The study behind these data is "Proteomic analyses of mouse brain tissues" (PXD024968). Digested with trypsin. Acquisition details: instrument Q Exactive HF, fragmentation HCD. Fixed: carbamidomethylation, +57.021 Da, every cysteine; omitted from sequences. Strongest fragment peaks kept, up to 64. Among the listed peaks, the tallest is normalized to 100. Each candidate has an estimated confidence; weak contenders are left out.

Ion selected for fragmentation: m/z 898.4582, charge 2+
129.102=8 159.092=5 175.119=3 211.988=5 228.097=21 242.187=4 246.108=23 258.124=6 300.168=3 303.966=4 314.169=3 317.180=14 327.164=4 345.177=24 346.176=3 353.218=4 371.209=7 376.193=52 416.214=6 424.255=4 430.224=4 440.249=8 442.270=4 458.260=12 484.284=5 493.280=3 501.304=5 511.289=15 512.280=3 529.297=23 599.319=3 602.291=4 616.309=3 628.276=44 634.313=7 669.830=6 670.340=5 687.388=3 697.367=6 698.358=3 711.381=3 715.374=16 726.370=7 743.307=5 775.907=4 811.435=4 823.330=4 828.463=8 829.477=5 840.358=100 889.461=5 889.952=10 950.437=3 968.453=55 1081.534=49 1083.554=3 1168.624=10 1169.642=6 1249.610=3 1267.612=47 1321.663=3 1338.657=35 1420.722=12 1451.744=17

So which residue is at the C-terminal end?
R, arginine.

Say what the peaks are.
175.119: y1, 376.193: y4, 628.276: y6, 743.307: y7, 840.358: y8, 968.453: y9, 1081.534: y10, 1267.612: y11, 634.313: y11++, 1338.657: y12, 669.830: y12++, 1451.744: y13, 726.370: y13++, 775.907: y14++, 811.435: y15++, 246.108: b3, 345.177: b4, 458.260: b5, 529.297: b6, 715.374: b7, 828.463: b8, 1168.624: b11, 1420.722: b13, 823.330: y8-NH3, 950.437: y9-H2O, 1249.610: y11-H2O, 228.097: b3-H2O, 327.164: b4-H2O, 440.249: b5-H2O, 511.289: b6-H2O, 697.367: b7-H2O, 317.180: a4, 501.304: a6, 889.461: precursor-H2O++, 889.952: precursor-NH3++, 242.187: LK internal, 258.124: AW internal, 300.168: WL internal, 371.209: LAW internal, 159.092: imm W

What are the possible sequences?
SSAVLAWLKPDHDGGSR, 0.99

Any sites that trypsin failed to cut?
No site was missed.

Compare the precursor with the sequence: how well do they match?
The expected m/z is 898.4579, making the error +0.3 ppm.